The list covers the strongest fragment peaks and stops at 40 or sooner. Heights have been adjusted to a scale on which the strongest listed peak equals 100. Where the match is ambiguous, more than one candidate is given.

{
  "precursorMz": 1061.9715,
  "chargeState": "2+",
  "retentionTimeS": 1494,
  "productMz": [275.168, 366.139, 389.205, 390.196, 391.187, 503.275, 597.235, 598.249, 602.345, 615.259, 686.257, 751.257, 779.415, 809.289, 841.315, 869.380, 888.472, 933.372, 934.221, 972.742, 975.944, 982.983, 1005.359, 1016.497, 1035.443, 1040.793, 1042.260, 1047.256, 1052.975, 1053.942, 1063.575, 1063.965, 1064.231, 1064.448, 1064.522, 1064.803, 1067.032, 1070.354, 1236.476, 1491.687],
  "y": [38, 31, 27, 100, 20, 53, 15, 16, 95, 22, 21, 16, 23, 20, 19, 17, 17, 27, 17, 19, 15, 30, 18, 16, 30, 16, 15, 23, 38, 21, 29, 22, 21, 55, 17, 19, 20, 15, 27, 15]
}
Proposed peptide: SSTINEEDGSSEEGVVIN(+0.98)AGK [low, 55%]
Identified fragments: y3 = 275.17 | y4 = 390.20 | y5 = 503.28 | y6 = 602.35 | y15 = 1491.69 | b4 = 389.21 | b9 = 933.37 | b12 = 1236.48 | b6-NH3 = 615.26 | prec-H2O++ = 1052.98

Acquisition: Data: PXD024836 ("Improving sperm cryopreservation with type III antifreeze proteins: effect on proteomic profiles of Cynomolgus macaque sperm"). Sample details: organism: Macaca fascicularis; material: sperm. Proteins were digested with trypsin. The instrument was timsTOF Pro.